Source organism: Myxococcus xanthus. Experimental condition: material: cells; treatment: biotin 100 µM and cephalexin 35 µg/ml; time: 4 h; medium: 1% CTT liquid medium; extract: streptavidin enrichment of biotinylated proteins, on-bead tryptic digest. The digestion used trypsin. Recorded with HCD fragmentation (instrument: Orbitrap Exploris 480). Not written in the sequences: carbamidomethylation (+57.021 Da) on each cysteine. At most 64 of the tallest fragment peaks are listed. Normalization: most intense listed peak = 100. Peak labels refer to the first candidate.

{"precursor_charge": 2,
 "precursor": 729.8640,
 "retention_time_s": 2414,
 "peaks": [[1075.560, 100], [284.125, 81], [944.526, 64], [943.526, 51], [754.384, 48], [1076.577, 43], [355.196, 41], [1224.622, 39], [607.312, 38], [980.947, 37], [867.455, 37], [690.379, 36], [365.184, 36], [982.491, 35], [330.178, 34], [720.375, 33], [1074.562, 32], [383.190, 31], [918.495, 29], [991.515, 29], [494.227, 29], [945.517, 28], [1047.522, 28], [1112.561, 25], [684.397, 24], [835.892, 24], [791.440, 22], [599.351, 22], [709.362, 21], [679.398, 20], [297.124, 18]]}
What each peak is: 754.38 = y6 | 1224.62 = y10 | 607.31 = y5 | 867.46 = y7 | 690.38 = y6-CH4SO | 365.18 = y3 | 982.49 = y8 | 330.18 = b3-H2O | 918.50 = y8-CH4SO | 494.23 = y4
Sequence: FSLEDLFLEAM(ox)K 99%
Modified residues: oxidation on M11; Chemical formula: C67H103N13O21S; Calculated monoisotopic mass: 1457.7112 Da; Precursor mass error: +1.5 ppm; Explained intensity: 32%; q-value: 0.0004; Observed mass: 1457.713 Da; Residues the ladder does not order: F1-S2, L3-E4, A10-K12